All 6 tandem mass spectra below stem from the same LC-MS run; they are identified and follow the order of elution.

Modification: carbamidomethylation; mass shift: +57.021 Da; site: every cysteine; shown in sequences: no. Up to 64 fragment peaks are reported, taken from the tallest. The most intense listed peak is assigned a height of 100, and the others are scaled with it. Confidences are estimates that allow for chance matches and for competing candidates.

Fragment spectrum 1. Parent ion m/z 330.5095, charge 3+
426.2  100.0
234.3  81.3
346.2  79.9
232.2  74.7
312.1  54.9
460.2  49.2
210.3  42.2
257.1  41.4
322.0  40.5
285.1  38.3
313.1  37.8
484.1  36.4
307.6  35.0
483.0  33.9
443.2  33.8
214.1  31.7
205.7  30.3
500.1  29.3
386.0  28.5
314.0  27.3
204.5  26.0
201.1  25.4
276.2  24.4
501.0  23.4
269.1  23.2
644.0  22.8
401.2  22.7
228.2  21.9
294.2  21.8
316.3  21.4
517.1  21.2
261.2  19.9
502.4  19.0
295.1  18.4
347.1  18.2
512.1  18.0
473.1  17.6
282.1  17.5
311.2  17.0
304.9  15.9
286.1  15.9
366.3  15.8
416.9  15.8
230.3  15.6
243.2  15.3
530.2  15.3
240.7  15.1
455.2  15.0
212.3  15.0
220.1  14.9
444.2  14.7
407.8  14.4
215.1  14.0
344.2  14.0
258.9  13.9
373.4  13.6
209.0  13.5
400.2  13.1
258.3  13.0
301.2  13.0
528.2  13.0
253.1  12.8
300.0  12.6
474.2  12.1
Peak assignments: y2-H2O 214.1, b2 or b5-H2O²⁺ 228.2, y2 232.2, a3 301.2, b3-H2O 311.2, y3 346.2, y4 460.2, b5 473.1, y5 517.1, b6 530.2
Proposed sequence: KVTGSGNNGR
Est. probability: 98%
Other contenders: none close
Elemental formula: C38H68N16O15 | Theoretical neutral mass: 988.5050 Da | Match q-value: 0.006 | Protein's organism: Bacillus subtilis

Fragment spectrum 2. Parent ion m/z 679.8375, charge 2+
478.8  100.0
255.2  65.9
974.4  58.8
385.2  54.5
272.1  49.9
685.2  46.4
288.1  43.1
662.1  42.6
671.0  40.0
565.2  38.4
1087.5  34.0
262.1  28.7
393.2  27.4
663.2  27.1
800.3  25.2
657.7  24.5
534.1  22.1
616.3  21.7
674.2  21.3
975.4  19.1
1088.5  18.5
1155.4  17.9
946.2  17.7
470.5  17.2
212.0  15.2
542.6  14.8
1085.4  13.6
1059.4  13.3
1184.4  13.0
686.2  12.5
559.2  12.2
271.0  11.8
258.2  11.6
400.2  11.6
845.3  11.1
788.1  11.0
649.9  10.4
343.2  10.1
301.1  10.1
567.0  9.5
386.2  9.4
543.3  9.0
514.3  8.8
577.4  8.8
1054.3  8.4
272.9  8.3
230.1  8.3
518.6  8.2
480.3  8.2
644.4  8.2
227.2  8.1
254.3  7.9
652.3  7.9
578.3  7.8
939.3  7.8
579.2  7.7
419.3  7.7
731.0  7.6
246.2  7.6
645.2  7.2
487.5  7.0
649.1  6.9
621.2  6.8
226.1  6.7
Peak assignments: y2 272.1, b3 288.1, y6²⁺ 343.2, y3 385.2, y3 M+1 386.2, y8²⁺ 478.8, y4 514.3, b5 559.2, p-H2O²⁺ 671.0, b6 674.2, y6 685.2, y6 M+1 686.2, y7 800.3, b8 845.3, y8-NH3 939.3, b9 974.4, b9 M+1 975.4, b10 1087.5, b10 M+1 1088.5, y10-NH3 1155.4, b11 1184.4
Proposed sequence: SVTDRDGNELPR
Est. probability: 99%
Other contenders: none close
Elemental formula: C54H91N19O22 | Theoretical neutral mass: 1357.6586 Da | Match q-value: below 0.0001 | Protein's organism: Bacillus subtilis

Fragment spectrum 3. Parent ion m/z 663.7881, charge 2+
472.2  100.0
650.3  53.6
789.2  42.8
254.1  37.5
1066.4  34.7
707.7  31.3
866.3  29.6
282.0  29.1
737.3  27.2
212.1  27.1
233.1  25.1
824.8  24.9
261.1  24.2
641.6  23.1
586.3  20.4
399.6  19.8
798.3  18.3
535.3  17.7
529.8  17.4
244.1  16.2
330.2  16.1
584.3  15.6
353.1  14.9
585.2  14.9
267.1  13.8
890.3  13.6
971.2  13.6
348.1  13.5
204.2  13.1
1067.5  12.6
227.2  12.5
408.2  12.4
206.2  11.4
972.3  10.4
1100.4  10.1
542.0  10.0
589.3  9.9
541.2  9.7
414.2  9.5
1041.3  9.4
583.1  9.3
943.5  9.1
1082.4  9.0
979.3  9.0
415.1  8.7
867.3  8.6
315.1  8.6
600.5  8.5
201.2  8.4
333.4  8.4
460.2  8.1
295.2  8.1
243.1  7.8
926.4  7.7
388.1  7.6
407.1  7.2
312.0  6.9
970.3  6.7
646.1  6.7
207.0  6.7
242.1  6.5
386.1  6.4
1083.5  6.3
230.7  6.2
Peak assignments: a2 233.1, b2-H2O 243.1, b2 261.1, b3-H2O 330.2, b3 348.1, y3-H2O 386.1, y4 535.3, y5 650.3, y6 737.3, y7 866.3, y7 M+1 867.3, y8 979.3, y9 1066.4, y9 M+1 1067.5
Proposed sequence: MESLESDMQTR
Est. probability: 99%
Other contenders: none close
Elemental formula: C51H87N15O22S2 | Theoretical neutral mass: 1325.5592 Da | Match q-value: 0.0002 | Protein's organism: Bacillus subtilis

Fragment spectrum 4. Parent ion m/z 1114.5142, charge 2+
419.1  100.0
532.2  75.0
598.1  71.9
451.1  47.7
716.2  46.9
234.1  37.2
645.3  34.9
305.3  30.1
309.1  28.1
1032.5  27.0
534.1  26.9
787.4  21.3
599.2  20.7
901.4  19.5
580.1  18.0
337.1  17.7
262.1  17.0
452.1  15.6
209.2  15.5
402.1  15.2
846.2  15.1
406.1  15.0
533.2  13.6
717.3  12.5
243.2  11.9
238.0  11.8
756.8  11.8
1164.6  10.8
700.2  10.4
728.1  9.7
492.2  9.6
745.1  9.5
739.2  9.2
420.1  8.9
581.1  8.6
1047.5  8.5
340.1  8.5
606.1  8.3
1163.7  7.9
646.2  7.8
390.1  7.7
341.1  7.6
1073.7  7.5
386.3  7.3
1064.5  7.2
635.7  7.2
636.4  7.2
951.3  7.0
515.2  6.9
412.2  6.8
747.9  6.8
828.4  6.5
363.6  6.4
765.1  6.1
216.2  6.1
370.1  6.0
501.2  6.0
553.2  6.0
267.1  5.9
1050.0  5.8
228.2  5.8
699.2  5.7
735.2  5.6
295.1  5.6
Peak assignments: y2-H2O 216.2, y2 234.1, y3 305.3, b4-H2O 337.1, y4-NH3 402.1, y4 419.1, y4 M+1 420.1, b5-H2O 451.1, y5-NH3 515.2, y5 532.2, y5 M+1 533.2, b6-H2O 598.1, y6 645.3, y6 M+1 646.2, y7 716.2, y7 M+1 717.3, a7 735.2, b7-H2O 745.1, y8 787.4, b8-H2O 846.2, y9 901.4, y10 1032.5, y20²⁺ 1050.0
Proposed sequence: EPGANM(ox)FTNSMMNAALINASK
Est. probability: 99%
Other contenders: none close
Elemental formula: C92H150N26O32S3 | Theoretical neutral mass: 2227.0072 Da | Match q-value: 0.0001 | Protein's organism: Bacillus subtilis

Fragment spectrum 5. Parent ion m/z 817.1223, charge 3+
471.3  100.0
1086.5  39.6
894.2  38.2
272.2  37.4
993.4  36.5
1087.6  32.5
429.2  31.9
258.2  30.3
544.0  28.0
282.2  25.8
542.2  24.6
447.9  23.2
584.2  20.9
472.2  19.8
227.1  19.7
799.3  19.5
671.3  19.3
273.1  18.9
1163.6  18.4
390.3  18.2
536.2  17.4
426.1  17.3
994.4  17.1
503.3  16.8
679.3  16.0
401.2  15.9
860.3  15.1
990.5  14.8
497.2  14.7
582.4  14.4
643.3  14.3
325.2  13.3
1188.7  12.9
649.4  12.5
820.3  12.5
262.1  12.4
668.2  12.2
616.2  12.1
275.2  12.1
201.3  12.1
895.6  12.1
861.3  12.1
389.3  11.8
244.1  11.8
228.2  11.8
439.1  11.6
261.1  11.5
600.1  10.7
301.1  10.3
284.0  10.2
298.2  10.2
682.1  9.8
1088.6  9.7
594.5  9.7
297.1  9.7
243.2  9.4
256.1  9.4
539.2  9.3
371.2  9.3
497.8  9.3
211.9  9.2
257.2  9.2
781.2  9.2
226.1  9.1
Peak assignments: y2 275.2, b4-NH3 426.1, b8²⁺ 447.9, y4 471.3, y4 M+1 472.2, b9²⁺ 497.2, y9²⁺ 544.0, b11²⁺ 582.4, y5 584.2, y10²⁺ 594.5, b6 679.3, y7 860.3, b8 894.2, b18²⁺ 990.5, b9 993.4, b9 M+1 994.4, y9 1086.5, y9 M+1 1087.6, b11 1163.6
Proposed sequence: NIQSHVSQVIGVTPEYLLPVQK
Est. probability: 99%
Other contenders: none close
Elemental formula: C111H181N29O33 | Theoretical neutral mass: 2448.3377 Da | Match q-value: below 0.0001 | Protein's organism: Bacillus subtilis

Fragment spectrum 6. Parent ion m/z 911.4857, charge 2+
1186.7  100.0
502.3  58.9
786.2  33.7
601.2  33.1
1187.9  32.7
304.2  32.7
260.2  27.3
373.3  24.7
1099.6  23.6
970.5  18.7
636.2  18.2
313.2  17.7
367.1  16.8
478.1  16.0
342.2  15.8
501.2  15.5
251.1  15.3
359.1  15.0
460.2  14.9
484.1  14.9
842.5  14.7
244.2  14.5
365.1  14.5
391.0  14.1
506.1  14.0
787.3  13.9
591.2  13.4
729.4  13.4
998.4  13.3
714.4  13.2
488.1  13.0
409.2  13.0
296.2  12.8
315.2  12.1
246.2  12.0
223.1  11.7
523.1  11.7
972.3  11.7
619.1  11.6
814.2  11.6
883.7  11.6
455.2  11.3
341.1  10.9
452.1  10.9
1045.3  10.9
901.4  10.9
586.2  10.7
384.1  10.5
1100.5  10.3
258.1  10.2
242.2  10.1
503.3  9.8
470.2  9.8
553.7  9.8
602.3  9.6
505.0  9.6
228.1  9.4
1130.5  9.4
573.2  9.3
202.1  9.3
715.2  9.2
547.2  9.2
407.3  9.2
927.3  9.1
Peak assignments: y2-H2O 242.2, y2 260.2, b3-H2O 304.2, y3 373.3, b4-H2O 391.0, b4 409.2, y4 502.3, y4 M+1 503.3, b5-NH3 506.1, b5 523.1, y5 601.2, y5 M+1 602.3, b6-NH3 619.1, b6 636.2, y6 714.4, y7 842.5, y8 970.5, y9 1099.6, y9 M+1 1100.5, y10 1186.7, y10 M+1 1187.9
Proposed sequence: ASYSNLSEQQLVELIK
Est. probability: 99%
Other contenders: none close
Elemental formula: C80H132N20O28 | Theoretical neutral mass: 1820.9520 Da | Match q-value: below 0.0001 | Protein's organism: Bacillus subtilis

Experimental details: The material is from Bacillus subtilis subsp. subtilis NCIB 3610 = ATCC 6051 = DSM 10. Time-resolved study of metabolic remodeling during pellicle biofilm development in Bacillus subtilis, combining metabolomics, transcriptomics and proteomics. Biofilm cells were sampled at time points from 8 to 32 hours of growth; these runs are proteomic analyses of late biofilm time points. Cell pellets lysed in 6 M guanidine HCl with heating, methanol precipitation, reduction/alkylation (TCEP/CAA) in urea, overnight trypsin digestion, Strata-X desalting; peptides analysed by nanoLC-MS/MS on Orbitrap instruments. Sample conditions: strain: NCIB 3610; material: pellicle biofilm cells; time: 28 h. Proteins were subjected to digestion with trypsin. Fragmentation used: HCD. Expect fragment mass errors of up to 0.5 m/z.